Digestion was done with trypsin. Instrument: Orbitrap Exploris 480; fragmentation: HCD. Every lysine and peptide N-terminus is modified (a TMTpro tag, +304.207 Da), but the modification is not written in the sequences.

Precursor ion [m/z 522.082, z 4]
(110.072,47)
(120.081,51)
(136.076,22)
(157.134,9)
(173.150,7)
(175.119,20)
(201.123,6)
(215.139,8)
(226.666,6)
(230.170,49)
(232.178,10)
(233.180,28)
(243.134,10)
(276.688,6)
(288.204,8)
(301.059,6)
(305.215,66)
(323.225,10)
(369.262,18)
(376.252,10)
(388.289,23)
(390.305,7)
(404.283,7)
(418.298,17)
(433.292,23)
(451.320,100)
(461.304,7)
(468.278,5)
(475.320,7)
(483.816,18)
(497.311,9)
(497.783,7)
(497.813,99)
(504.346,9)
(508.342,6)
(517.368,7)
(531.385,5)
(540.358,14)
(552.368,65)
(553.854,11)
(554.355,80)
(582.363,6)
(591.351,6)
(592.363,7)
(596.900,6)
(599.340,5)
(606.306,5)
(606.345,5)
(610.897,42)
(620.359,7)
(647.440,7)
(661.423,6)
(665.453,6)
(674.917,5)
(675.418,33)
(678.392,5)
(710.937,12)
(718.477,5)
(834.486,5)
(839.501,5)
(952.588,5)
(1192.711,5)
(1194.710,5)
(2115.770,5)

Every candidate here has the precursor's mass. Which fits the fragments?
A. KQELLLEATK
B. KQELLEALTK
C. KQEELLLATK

KQELLEALTK, listed as B.

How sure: almost certain
Peak annotations: y1 = 451.320; b3^2 = 497.813; b4^2 = 554.355; whole tag = 305.215; y2 = 552.368; b5^2 = 610.897; b6^2 = 675.418; b2^2 = 433.292; b1^2 = 369.262; b7^2 = 710.937; EL internal = 243.134; LT internal = 215.139; y3-H2O = 647.440; y3 = 665.453; y2^2 = 276.688; y4-H2O = 718.477